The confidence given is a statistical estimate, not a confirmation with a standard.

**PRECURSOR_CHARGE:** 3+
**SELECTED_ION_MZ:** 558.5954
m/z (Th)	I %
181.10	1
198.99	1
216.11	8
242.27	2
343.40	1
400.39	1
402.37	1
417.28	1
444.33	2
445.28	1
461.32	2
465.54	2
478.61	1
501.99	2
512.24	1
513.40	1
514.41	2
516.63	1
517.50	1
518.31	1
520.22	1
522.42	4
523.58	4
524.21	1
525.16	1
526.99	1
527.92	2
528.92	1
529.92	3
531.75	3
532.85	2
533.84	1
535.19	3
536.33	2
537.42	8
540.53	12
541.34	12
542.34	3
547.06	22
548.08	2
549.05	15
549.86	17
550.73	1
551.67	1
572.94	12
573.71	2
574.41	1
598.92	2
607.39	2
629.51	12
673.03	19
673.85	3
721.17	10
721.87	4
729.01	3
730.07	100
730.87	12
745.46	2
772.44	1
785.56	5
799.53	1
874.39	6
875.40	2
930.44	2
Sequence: SQNSITSVSHGDQGEK (confidence 0.99)
Mods: none | Error: -0.5 ppm | Share of listed intensity explained: 51% | Bonds covered: 6 of 15 | Residues whose order the peaks leave open: S1-Q2, S7-G11, D12-K16
Assigned peaks: b2 216.11; y10^2+ 522.42; b11^2+ 549.86; y11^2+ 572.94; y12^2+ 629.51; y13^2+ 673.03; y14-18^2+ or y14-17^2+ 721.17; y14^2+ 730.07

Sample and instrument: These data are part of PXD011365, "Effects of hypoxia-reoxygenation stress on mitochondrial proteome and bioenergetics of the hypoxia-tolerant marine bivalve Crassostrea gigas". Sample origin: Magallana gigas. The sample: material: gill mitochondria; extract: phosphoprotein-enriched mitochondrial proteins. Proteins were subjected to digestion with trypsin. Low-resolution MS/MS; allow 0.5 m/z on fragment masses.